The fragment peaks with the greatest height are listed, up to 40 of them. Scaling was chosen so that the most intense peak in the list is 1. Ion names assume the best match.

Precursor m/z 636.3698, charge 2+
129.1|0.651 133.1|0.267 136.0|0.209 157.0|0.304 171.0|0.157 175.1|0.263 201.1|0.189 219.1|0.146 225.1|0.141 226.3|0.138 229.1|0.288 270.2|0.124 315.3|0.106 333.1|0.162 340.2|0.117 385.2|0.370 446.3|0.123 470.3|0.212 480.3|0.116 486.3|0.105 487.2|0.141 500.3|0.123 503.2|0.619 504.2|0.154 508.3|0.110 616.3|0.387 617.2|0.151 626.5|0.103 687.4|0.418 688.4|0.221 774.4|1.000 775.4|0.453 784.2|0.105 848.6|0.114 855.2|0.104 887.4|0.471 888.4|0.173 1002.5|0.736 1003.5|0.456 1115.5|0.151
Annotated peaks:
y1	175.1
y3	333.1
y4	446.3
y5	503.2
y6	616.3
y7	687.4
y8	774.4
y9	887.4
y10	1002.5
y11	1115.5
b2	157.0
b3	270.2
b4	385.2
b5-18	480.3
a2	129.1
a5	470.3
y5+i	504.2
y6+i	617.2
y7+i	688.4
y8+i	775.4
y9+i	888.4
y10+i	1003.5
Proposed peptide: GVIDLSALGLTGR - 0.99
Modifications: none | Formula: C55H98N16O18 | Error: +0.4 ppm | Explained intensity: 74% | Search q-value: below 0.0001 | Measured neutral mass: 1270.725 Da | Order not shown by the fragments: G1-V2, T11-G12

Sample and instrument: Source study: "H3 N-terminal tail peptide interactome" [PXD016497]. Sample origin: Xenopus laevis. Recorded for this sample: material: egg extract; extract: biotinylated H3.3 N-terminal tail peptide pull-down, streptavidin beads. Proteolytic enzyme: trypsin. Instrument used: Orbitrap Fusion. Fragmentation used: HCD. MS2 resolution: low (0.5 m/z tolerance).